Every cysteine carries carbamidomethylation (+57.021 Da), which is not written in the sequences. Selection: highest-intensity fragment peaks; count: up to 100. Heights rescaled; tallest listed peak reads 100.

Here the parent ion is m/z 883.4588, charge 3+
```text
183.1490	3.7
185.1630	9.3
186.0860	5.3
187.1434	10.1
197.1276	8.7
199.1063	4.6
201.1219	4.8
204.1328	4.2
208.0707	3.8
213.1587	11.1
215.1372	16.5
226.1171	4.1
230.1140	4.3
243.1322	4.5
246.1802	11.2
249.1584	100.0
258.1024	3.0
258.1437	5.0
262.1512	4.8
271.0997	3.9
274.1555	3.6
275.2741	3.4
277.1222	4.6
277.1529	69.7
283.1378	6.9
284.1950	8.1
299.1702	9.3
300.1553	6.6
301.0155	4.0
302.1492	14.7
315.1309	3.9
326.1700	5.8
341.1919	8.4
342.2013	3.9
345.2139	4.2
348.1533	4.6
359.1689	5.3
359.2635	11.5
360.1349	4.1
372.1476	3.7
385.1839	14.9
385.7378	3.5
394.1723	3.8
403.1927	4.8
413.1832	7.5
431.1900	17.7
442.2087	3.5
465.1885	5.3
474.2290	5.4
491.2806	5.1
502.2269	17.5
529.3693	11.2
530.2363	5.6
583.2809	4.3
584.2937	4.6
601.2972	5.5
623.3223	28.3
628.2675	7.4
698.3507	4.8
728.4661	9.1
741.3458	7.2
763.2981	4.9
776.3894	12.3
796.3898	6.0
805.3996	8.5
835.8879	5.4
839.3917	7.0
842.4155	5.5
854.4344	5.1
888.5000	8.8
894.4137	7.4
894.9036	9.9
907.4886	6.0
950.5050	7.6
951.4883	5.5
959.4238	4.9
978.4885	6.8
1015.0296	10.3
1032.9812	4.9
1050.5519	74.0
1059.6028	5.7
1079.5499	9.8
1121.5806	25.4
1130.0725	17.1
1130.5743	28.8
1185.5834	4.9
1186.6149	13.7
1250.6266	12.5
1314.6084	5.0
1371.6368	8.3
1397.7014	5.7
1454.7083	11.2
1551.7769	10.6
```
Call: LYITEESCRPVLEGLCAQGLLVK (confidence 90%)
Calculated monoisotopic mass: 2647.3713 Da | Explained intensity: 37% | Bond coverage: 10 of 22 | Precursor neutral mass: 2647.355 Da | Order not fixed by the main ion series: L1-Y2, S7-L15, A17-Q18, G19-L20, V22-K23
Assigned peaks: a2 at 249.1584, b2 at 277.1529, y20^2 13C at 1130.5743, y20^2 at 1130.0725, y21^2 at 1186.6149, y3 at 359.2635, y2 at 246.1802, y5 at 529.3693, y18^2 at 1015.0296, y19^2 at 1079.5499, int QGL at 299.1702, y7 at 728.4661, y8 at 888.5000, int GLL at 284.1950, y17^2 at 950.5050, int LEG at 300.1553, b4 at 491.2806, int CAQ at 360.1349, int VLE at 342.2013

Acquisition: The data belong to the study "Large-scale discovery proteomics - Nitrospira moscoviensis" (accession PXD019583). Material from Nitrospira moscoviensis was analysed. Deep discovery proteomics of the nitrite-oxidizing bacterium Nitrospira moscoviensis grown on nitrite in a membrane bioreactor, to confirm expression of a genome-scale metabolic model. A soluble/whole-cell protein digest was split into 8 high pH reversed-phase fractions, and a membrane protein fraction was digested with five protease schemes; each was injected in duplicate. Sample conditions: run type: fraction series; strain: M-1; genome: NZ_CP011801.1; material: cells; medium: NOB mineral salts medium with nitrite; setting: membrane bioreactor, steady state; extract: soluble protein fraction, high pH reversed-phase fractionated; fraction: high pH fraction 6. The peptides result from digestion with trypsin. Measurements were performed with Q Exactive as the instrument.